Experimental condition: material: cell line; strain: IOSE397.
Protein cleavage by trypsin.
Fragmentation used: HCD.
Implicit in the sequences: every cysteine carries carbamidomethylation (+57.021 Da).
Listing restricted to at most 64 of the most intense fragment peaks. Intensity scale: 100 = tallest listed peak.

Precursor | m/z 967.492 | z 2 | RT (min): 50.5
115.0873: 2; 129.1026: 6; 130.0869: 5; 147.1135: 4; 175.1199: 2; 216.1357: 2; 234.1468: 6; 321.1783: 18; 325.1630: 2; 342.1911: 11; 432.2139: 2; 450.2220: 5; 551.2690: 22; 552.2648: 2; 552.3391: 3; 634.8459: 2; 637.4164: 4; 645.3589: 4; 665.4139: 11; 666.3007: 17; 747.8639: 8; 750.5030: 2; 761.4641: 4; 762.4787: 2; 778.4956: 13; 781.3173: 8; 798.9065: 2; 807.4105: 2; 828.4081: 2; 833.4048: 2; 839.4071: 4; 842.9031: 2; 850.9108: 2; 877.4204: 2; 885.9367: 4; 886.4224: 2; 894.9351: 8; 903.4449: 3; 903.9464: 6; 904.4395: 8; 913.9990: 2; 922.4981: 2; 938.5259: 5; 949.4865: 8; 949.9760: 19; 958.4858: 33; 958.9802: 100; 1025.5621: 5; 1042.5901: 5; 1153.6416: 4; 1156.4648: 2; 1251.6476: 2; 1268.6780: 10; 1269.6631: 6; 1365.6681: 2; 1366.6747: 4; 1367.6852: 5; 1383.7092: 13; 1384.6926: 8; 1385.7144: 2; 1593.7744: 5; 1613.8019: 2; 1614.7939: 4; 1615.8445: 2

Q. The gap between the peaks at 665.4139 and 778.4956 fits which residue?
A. Gap of 113.0817 observed, consistent with residue mass 113.0841 for leucine or isoleucine (L/I).

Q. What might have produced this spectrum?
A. {"QGRPIILCSKDDTESSK": 0.99}

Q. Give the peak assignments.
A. y1-18 at 129.1026 | y1-17 at 130.0869 | y1 at 147.1135 | y2-18 at 216.1357 | y2 at 234.1468 | y3 at 321.1783 | b3-17 at 325.1630 | b3 at 342.1911 | y4-18 at 432.2139 | y4 at 450.2220 | y5 at 551.2690 | b11(2+) at 634.8459 | a6 at 637.4164 | b6 at 665.4139 | y6 at 666.3007 | a7 at 750.5030 | b7-17 at 761.4641 | b7 at 778.4956 | y7 at 781.3173 | b14(2+) at 807.4105 | b15(2+) at 850.9108 | b16-17(2+) at 885.9367 | y16-17(2+) at 894.9351 | y16(2+) at 903.4449 | b8 at 938.5259 | p-18(2+) at 958.4858 | p-17(2+) at 958.9802 | b9 at 1025.5621 | b10 at 1153.6416 | y10 at 1156.4648 | b11-17 at 1251.6476 | b11 at 1268.6780 | b12-17 at 1366.6747 | b12-17 13C at 1367.6852 | b12 at 1383.7092 | b14 at 1613.8019 | b14 13C at 1614.7939

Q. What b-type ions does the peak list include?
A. b3, b6, b7, b8, b9, b10, b11, b12, b14 and b15.

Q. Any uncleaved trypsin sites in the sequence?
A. Yes: after K10 (1 in all).

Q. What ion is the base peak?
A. The signal at m/z 958.9802 is annotated p-17(2+): the whole peptide after loss of ammonia.